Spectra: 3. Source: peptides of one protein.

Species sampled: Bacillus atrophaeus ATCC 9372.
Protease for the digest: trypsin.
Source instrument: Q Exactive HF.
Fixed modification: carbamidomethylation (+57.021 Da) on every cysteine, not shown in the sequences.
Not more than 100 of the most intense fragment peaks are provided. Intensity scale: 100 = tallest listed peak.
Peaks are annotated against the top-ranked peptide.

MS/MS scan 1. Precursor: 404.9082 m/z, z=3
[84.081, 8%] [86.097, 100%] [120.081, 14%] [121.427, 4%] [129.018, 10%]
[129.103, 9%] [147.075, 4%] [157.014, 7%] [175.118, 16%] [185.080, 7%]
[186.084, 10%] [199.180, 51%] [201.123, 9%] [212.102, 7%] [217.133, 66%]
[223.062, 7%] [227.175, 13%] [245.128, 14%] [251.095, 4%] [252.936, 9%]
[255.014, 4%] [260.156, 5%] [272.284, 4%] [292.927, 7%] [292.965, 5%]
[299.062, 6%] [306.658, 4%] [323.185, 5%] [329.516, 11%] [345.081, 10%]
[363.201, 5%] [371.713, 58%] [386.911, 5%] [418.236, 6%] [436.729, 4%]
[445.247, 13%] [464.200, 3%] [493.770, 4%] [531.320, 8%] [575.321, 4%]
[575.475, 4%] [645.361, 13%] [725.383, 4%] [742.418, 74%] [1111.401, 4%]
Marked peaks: y1+ (175.12); y3+ (418.24); y4+ (531.32); y5+ (645.36); y5++ (323.19); y6+ (742.42); y6++ (371.71); y7++ (445.25); y8++ (493.77); y8+++ (329.52); b2+ (227.18); y6-NH3+ (725.38); y6-NH3++ (363.20); y7-NH3++ (436.73); a2+ (199.18); internal PN (212.10); internal PF-CO (217.13); internal PF (245.13); Imm-K-NH3 (84.08); Imm-L/I (86.10); Imm-F (120.08)
Assignment: IIPFPNLKDR
P(correct): 99%
Lower-ranked matches: none

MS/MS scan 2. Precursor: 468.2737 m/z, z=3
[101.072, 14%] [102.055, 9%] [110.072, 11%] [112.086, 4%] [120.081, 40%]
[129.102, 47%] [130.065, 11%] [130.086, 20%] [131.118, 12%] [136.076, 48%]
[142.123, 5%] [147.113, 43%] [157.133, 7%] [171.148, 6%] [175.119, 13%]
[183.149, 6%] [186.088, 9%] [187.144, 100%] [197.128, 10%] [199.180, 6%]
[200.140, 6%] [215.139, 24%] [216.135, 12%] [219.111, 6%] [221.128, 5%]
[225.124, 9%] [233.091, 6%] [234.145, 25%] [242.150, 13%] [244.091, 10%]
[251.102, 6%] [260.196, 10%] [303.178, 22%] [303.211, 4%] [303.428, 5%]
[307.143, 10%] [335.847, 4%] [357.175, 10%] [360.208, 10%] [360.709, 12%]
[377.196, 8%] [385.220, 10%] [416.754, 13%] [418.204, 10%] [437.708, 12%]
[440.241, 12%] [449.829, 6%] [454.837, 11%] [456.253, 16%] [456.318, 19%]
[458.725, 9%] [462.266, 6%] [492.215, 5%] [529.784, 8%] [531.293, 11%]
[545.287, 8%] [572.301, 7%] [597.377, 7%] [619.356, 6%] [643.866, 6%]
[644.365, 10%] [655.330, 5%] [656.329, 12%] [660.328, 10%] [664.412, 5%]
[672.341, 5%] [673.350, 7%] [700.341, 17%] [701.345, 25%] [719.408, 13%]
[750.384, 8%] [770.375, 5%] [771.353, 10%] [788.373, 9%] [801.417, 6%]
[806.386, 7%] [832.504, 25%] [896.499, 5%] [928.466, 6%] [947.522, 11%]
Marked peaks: y1+ (147.11); y2+ (260.20); y4+ (456.32); y6+ (664.41); y8+ (832.50); y8++ (416.75); y9+ (947.52); b2+ (215.14); b11++ (572.30); y1-H2O+ (129.10); y1-NH3+ (130.09); y10-NH3++ (529.78); b2-H2O+ (197.13); a2+ (187.14); p-H2O+++ (462.27); internal LQD (357.18); Imm-Q (101.07); Imm-H (110.07)
Assignment: TILQDPAAHPVIK
P(correct): 99%
Lower-ranked matches: none

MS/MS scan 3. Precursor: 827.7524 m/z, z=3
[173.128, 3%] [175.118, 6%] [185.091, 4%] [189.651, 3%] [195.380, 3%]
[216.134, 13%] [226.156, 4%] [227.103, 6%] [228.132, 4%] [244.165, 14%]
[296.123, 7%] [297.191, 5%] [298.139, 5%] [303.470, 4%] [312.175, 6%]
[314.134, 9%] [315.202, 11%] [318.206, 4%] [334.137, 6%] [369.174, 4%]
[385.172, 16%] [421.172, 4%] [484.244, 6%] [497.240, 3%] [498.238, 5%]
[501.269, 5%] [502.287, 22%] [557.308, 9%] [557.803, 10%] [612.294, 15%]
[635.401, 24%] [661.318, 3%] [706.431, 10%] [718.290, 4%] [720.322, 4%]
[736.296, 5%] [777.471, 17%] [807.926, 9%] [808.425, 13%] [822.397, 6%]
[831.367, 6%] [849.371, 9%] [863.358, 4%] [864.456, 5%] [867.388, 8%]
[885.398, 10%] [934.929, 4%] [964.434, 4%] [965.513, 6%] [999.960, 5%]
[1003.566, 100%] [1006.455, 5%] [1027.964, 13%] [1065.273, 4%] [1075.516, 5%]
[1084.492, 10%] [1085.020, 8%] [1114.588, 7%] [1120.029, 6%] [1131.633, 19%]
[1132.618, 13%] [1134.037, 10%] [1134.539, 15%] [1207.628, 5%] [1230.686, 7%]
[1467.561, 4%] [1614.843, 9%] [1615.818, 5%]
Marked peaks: y1+ (175.12); y2+ (312.18); y5+ (635.40); y5++ (318.21); y6+ (706.43); y7+ (777.47); y9+ (1003.57); y9++ (502.29); y10+ (1131.63); y11+ (1230.69); y15+ (1614.84); y15++ (807.93); y16++ (864.46); y18++ (965.51); b3+ (334.14); b4+ (421.17); b8+ (867.39); b9+ (964.43); y10-NH3+ (1114.59); y10-H2O++ (557.31); y10-NH3++ (557.80); b7-H2O+ (736.30); b8-H2O+ (849.37); internal PS (185.09); internal PE (227.10); internal VQ (228.13); internal PSE-H2O (296.12); internal PEA (298.14); internal PSE (314.13); internal PEAA (369.17); internal PSEA (385.17); internal PSEAVQ (612.29); y15++ 13C (808.43)
Assignment: FGESMTTLPSEAVQPEAAPILHR
P(correct): 99%
Lower-ranked matches: none

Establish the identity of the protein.
Hydrolase (BATR1942_11890, A0ABM5LZZ7).

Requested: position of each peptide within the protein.
IIPFPNLKDR (10-19), TILQDPAAHPVIK (187-199), FGESMTTLPSEAVQPEAAPILHR (220-242).

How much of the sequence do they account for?
14%, that is 46 of 334 residues.